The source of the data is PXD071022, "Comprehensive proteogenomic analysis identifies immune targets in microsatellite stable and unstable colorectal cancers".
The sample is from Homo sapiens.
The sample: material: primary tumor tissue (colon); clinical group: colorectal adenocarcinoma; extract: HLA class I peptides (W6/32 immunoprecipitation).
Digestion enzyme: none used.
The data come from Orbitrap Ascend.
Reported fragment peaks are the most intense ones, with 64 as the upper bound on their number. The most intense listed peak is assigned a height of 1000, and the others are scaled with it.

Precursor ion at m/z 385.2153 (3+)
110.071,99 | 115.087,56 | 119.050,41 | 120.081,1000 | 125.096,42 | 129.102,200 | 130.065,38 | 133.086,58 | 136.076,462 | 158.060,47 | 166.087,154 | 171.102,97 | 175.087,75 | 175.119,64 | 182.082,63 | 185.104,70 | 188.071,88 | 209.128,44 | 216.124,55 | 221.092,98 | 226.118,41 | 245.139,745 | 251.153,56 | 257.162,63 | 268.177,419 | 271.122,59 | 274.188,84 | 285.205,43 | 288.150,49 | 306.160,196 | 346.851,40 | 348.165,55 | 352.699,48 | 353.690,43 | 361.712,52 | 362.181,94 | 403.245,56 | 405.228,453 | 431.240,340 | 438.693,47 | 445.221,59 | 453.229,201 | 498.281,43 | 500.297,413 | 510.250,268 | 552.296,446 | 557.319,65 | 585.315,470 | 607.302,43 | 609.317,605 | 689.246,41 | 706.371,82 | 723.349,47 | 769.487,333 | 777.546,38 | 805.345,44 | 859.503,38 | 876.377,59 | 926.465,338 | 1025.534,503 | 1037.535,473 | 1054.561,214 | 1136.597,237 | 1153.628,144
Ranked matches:
1) KRYPGFMRV | 99%
PTMs: none
Formula: C53H84N16O11S
Calculated monoisotopic mass: 1152.6226 Da
Explained intensity: 48%
Bonds covered: 7 of 8
Peak assignments: Imm-F (120.081), Imm-Y (136.076), b3-NH3++ (216.124), y2-NH3 (257.162), b2-NH3 (268.177), y2 (274.188), b2 (285.205), int MR (288.150), y6++ (353.690), y3 (405.228), b3-NH3 (431.240), y4 (552.296), b5-NH3 (585.315), y5 (609.317), y6 (706.371), y8 (1025.534), precursor (1153.628)